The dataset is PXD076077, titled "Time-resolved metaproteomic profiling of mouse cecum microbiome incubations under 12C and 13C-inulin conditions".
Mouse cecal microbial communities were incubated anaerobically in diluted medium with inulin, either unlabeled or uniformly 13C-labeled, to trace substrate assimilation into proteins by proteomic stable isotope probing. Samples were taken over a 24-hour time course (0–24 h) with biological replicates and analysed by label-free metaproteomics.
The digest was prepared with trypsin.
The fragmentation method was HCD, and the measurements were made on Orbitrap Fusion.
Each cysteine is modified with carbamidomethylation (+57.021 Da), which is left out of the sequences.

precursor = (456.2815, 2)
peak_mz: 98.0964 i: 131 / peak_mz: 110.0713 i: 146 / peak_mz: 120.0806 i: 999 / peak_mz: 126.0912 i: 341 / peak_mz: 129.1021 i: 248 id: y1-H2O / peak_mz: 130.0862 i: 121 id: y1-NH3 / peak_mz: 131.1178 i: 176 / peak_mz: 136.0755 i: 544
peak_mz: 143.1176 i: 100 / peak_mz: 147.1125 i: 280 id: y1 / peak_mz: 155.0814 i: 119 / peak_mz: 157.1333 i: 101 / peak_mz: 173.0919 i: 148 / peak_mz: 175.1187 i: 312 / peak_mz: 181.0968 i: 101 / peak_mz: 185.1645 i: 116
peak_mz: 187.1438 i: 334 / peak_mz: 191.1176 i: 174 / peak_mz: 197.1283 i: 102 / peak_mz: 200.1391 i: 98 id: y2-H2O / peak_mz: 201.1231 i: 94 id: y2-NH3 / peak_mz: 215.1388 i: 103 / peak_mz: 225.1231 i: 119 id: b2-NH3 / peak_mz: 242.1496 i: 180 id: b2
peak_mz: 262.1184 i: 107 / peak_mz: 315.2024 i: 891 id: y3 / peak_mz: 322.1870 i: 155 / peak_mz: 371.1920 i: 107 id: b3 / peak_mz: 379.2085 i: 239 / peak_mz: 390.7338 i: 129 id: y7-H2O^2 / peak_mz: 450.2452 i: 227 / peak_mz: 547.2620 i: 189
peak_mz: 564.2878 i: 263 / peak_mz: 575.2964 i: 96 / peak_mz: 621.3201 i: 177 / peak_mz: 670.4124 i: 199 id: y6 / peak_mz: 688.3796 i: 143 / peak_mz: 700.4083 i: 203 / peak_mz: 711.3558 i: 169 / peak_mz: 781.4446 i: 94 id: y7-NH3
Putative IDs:
1) IQELIPAK (high, 95%)
Modified residues: none
Chemical formula: C42H74N10O12
Theoretical neutral mass: 910.5488 Da
Observed mass: 910.548 Da
Residues whose order the peaks leave open: I1-Q2, P6-A7